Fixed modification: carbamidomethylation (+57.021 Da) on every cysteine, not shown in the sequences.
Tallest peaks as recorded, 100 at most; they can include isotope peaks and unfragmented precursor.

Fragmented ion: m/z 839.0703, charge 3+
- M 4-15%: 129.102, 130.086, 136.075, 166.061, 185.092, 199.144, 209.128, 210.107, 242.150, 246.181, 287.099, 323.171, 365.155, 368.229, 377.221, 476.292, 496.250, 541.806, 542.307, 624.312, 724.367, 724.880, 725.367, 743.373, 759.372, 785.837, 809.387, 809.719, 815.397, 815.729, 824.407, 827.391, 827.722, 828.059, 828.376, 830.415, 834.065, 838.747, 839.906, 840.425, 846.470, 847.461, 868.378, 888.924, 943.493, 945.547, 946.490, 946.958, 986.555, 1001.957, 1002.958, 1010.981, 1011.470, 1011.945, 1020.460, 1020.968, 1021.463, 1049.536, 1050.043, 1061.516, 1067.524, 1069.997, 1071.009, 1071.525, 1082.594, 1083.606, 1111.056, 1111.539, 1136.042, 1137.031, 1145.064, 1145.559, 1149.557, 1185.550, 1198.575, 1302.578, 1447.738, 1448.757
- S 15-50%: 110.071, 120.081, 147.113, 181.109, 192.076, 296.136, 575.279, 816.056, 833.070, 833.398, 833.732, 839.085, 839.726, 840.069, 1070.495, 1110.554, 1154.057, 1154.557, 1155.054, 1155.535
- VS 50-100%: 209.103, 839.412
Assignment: AHSSLQDEAESFMHVQLEVMVK
ID confidence: almost certain
PTMs: none | Formula: C108H171N29O36S2 | Monoisotopic mass: 2514.1883 Da | Matched intensity: 52% | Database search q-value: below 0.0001 | Source protein: Procollagen galactosyltransferase 1 (Colgalt1, Q8K297) | Residues: 292-313 | Precursor neutral mass: 2514.189 Da | Order taken from the database: A1-H2, S4-L5, A9-E10, S11-F12, Q16-E18
Peak identities: b2 (209.10); y20²⁺ isotope (1154.56); y20²⁺ (1154.06); y20²⁺ 2nd isotope (1155.05); imm. F (120.08); precursor-H2O³⁺ 2nd isotope (833.73); precursor-H2O³⁺ isotope (833.40); y1 (147.11); imm. H (110.07); y19²⁺ (1110.55); b19²⁺ isotope (1070.50); precursor-H2O³⁺ (833.07); b3 (296.14); a2 (181.11); y1-H2O (129.10); y19²⁺ isotope (1111.06); b18²⁺ (1020.46); y8 (945.55); y14-H2O²⁺ (815.40); y9 (1082.59); y7 (846.47); b18²⁺ isotope (1020.97); b19²⁺ (1070.00); b18²⁺ 2nd isotope (1021.46); b2 isotope (210.11); y17-NH3²⁺ (1001.96); y4 (476.29); b4-H2O (365.16); y9²⁺ (541.81); precursor-H2O³⁺ 3rd isotope (834.07); y3 (377.22); y20-H2O²⁺ isotope (1145.56); y9²⁺ isotope (542.31); y12 (1447.74); y2 (246.18); y15²⁺ (888.92); y20-H2O²⁺ (1145.06); b6 (624.31); b18-NH3²⁺ (1011.95); b8 (868.38); y12²⁺ (724.37); b18-H2O²⁺ (1011.47); LQ internal (242.15); y1-NH3 (130.09); b14²⁺ (785.84); y14²⁺ (824.41); b12 (1302.58); y9 isotope (1083.61); b5 (496.25)

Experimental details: This sample is of Mus musculus origin. Sample conditions: material: primary myoblasts; genotype: floxed control (Tnf flox); time: 2 days differentiation; extract: nuclear protein fraction. Enzymatic digestion was performed using trypsin. MS/MS on Orbitrap Exploris 480, fragmentation by HCD.